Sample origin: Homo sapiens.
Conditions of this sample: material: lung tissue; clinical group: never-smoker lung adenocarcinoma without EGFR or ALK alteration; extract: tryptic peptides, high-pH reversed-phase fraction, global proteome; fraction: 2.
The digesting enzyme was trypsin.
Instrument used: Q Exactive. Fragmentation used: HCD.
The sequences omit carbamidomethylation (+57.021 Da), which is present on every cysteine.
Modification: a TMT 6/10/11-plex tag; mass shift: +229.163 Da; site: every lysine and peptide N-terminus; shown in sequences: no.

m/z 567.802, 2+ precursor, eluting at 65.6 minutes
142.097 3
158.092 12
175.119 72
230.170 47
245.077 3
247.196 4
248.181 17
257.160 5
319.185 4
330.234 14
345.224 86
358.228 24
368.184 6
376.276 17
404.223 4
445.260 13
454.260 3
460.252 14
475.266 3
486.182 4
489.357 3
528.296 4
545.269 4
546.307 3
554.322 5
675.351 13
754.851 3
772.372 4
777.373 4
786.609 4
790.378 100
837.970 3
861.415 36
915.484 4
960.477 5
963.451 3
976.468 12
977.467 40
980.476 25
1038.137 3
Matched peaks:
mz,ion
158.092,y1-NH3
175.119,y1
230.170,whole tag
245.077,ED internal
257.160,y2-NH3
330.234,a1
345.224,y3
358.228,b1
445.260,b2
460.252,y4
528.296,b3-H2O
546.307,b3
675.351,b4
772.372,b5-H2O
777.373,y7
790.378,b5
861.415,b6
960.477,b7
Suggested sequence: QSTEDAVR [0.99]
PTMs: only the fixed ones
Molecular formula: C43[13C]4H80N13[15N]O18
Calculated monoisotopic mass: 1133.5880 Da
Matched intensity: 72%
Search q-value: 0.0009
From protein: Trafficking protein particle complex subunit 8 (TRAPPC8, Q9Y2L5)
Organism: Homo sapiens
Measured neutral mass: 1133.589 Da
Residues whose order the peaks leave open: none